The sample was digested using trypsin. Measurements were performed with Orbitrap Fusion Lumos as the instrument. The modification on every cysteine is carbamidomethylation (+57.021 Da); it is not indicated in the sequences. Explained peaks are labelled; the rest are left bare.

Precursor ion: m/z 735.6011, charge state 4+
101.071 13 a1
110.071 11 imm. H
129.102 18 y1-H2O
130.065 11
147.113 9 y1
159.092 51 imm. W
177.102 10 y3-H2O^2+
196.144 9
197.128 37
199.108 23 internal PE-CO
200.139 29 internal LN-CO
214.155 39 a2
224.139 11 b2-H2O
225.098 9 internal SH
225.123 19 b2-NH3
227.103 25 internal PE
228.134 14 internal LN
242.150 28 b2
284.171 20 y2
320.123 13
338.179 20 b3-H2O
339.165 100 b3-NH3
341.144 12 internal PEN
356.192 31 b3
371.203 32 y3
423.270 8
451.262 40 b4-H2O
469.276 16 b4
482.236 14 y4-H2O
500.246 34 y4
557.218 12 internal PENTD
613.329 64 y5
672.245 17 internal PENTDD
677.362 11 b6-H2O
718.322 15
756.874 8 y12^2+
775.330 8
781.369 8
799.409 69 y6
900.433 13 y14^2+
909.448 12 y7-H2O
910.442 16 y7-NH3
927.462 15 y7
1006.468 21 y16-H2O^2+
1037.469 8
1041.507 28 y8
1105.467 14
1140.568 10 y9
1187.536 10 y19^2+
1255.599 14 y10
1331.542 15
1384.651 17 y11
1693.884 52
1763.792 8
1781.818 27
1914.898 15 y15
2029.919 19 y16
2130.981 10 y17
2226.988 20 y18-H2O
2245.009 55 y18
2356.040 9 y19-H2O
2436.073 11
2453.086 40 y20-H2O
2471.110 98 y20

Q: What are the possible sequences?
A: QLNLPENTDDWTKEDVNQWLESHK
Match confidence: 0.99

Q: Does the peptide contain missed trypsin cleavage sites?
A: Yes, 1: after K13.

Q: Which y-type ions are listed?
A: y1, y2, y3, y4, y5, y6, y7, y8, y9, y10, y11, y12, y14, y15, y16, y17, y18, y19 and y20.